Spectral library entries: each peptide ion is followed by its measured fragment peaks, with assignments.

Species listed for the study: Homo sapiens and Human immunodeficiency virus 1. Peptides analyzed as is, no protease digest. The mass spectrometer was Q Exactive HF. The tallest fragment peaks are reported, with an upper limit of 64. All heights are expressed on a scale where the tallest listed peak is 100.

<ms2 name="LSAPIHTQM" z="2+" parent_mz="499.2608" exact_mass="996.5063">
<peak_mz>70.065 72.081 74.060 84.045 84.081 86.097 104.053 104.071 110.072 120.081 125.107 129.102 131.082 136.076 141.102 150.059 155.118 156.077 166.086 169.097 173.129 183.113 183.149 201.123 209.129 226.155 230.113 239.114 251.150 254.150 257.124 260.107 261.090 279.145 331.099 348.203 367.173 379.164 380.193 419.240 449.251 506.272 516.224 520.289 537.315 559.299 577.310 607.319 629.308 648.346 679.365 708.350 709.331 726.360 735.377 779.387 780.366 797.397 864.482 866.418 884.429 978.544 979.508 997.518</peak_mz>
<rel>11.8 7.9 2.1 2.9 11.5 100.0 4.1 4.4 10.4 4.3 2.5 9.4 1.5 2.8 1.4 5.7 3.5 2.9 1.5 1.5 24.4 37.4 1.3 22.7 4.1 1.5 3.0 3.9 1.6 19.0 1.8 1.5 1.4 2.0 1.6 5.8 1.3 1.5 2.3 3.4 3.3 2.7 14.2 2.4 1.4 1.7 6.5 1.9 2.5 3.5 1.4 4.2 7.5 36.7 1.4 2.3 2.4 14.6 1.6 2.5 7.8 2.2 3.2 1.3</rel>
<annotation>"immonium P" "" "immonium T" "immonium Q-17" "" "immonium L/I" "immonium M" "" "immonium H" "" "" "" "" "" "int(AP-28)" "y1" "" "" "" "int(AP)" "a2" "b2-18" "" "b2" "" "" "int(TQ)" "int(HT)" "int(IH)" "b3-18" "" "y2-18" "y2-17" "" "" "int(PIH)" "int(HTQ)" "y3" "" "int(APIH)" "int(PIHT)" "" "y4" "" "" "" "int(PIHTQ)" "" "y5" "" "" "y6-18" "y6-17" "y6" "" "y7-18" "y7-17" "y7" "" "y8-18" "y8" "" "" "precursor"</annotation>
</ms2>
Conf.: 0.99

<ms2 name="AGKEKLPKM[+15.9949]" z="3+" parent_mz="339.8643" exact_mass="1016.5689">
<peak_mz>72.081 78.013 84.081 86.096 101.071 104.071 110.071 115.086 122.081 129.066 129.102 156.077 157.034 161.002 165.958 166.053 167.954 183.969 185.964 186.123 187.001 187.960 226.155 240.134 245.968 247.005 257.160 261.940 262.977 279.951 280.988 294.148 327.202 335.207 363.202 368.192 384.246 386.203 391.200 421.219 427.287 443.260 499.272 504.284 514.298 518.271 528.350 538.334 556.345 582.360 599.386 609.371 627.381 761.422 781.493 790.429 833.473 861.468 882.539 889.516 946.537 953.575 1016.535 1017.574</peak_mz>
<rel>3.7 6.5 16.3 20.0 3.0 7.1 13.7 2.8 8.8 3.5 39.0 13.8 10.6 45.0 3.3 8.8 21.1 5.4 100.0 6.6 5.1 38.5 22.5 4.7 2.8 5.5 2.9 41.0 3.9 55.0 4.6 5.2 6.4 3.1 2.9 2.7 3.4 7.5 48.7 5.6 20.3 3.8 39.0 2.3 3.5 4.3 4.4 8.4 10.0 3.2 25.4 14.0 17.6 5.4 3.7 4.4 8.3 5.2 8.4 2.4 15.9 9.4 7.0 17.5</rel>
<annotation>"" "" "immonium K-17" "immonium L/I" "a2" "" "" "" "" "b2" "" "" "" "" "" "y1" "" "" "" "" "" "" "" "b3-17" "" "" "b3" "" "" "" "" "y2" "y3-64" "" "" "b4-18" "" "b4" "y3" "" "" "" "" "y4" "b5" "" "" "" "" "" "a6" "b6-18" "b6" "y6" "" "" "" "" "y8-64" "y7" "y8" "" "" "precursor"</annotation>
</ms2>
Conf.: 0.99

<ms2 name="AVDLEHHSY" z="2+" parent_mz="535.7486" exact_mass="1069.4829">
<peak_mz>74.060 84.081 86.096 104.070 110.071 129.102 132.102 136.075 143.117 166.086 171.112 182.081 183.112 197.128 200.139 201.123 215.102 215.139 228.134 239.153 243.133 261.144 269.113 275.124 286.139 299.207 329.101 371.228 388.160 392.257 406.171 456.778 459.218 479.301 479.781 484.294 495.219 527.809 543.229 584.375 604.282 632.276 654.261 672.272 698.417 713.417 716.417 719.308 727.361 767.346 785.355 802.382 811.501 826.501 844.511 882.371 889.411 895.521 900.381 907.422 940.543 999.450 1052.476 1070.487</peak_mz>
<rel>5.0 8.9 47.6 3.9 10.2 19.1 9.6 19.7 100.0 4.9 29.8 13.7 7.0 5.3 59.8 10.5 3.6 4.4 10.3 10.4 35.1 3.9 11.8 6.0 21.6 4.1 3.6 6.8 4.6 4.0 12.2 5.3 4.0 4.3 5.9 6.7 5.1 11.7 8.9 5.2 4.3 5.0 3.7 5.9 4.4 11.1 8.3 4.6 4.2 3.8 13.7 5.2 6.0 3.7 39.3 13.5 5.0 5.5 48.5 6.5 8.3 10.8 4.1 16.2</rel>
<annotation>"" "" "immonium L/I" "" "immonium H" "" "" "immonium Y" "a2" "" "b2" "y1" "" "" "" "" "int(VD)" "int(LE-28)" "" "" "int(LE)" "" "y2" "int(HH)" "b3" "" "" "" "y3-18" "" "y3" "" "" "" "" "" "int(DLEH)" "" "y4" "" "" "" "y5-18" "y5" "" "" "" "" "" "y6-18" "y6" "b7" "" "" "" "y7-18" "b8" "" "y7" "" "" "y8" "" "precursor"</annotation>
</ms2>
Conf.: 0.99